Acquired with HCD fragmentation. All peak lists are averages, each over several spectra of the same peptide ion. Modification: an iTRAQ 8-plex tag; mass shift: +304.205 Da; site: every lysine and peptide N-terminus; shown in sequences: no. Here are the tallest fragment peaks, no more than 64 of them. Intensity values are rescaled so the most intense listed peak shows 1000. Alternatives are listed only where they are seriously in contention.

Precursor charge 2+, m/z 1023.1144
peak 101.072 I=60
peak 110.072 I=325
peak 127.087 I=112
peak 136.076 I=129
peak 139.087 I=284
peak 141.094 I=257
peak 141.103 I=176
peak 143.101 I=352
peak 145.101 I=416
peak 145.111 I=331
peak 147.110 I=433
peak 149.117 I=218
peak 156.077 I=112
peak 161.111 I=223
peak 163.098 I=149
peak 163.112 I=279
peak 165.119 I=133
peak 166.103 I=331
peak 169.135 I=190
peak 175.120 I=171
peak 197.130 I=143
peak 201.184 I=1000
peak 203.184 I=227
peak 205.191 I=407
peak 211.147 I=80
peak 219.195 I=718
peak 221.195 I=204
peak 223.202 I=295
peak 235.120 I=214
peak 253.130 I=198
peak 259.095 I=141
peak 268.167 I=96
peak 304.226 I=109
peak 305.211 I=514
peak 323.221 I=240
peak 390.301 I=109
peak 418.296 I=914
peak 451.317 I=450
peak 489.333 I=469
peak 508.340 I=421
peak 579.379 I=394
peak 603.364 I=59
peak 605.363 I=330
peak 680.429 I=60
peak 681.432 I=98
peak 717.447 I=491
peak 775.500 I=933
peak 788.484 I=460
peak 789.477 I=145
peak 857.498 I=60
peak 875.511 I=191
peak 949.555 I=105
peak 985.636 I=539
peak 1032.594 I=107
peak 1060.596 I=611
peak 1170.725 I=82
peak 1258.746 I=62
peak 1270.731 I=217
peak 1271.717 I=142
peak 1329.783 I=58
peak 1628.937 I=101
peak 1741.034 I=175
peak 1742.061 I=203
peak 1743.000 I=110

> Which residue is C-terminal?
Lysine, K.

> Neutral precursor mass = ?
Result 2044.214 Da; calc: (m/z − 1.00728) × 2.

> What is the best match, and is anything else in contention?
1) LADIASGQPLPVAGK [99%]

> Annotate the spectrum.
y5+	775.50
b1+	418.30
b8+	1060.60
y7+	985.64
intact tag	305.21
b4+	717.45
b2+	489.33
b5+	788.48
y1+	451.32
y2+	508.34
y3+	579.38
b10+	1270.73
b6+	875.51
b5+ isotope	789.48
b10+ isotope	1271.72
a1+	390.30
a8+	1032.59
int. PVA	268.17
y9+	1170.73
b6-H2O+	857.50
imm. Q	101.07

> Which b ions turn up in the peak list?
b1, b2, b4, b5, b6, b8 and b10.

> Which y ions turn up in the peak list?
y1, y2, y3, y5, y7 and y9.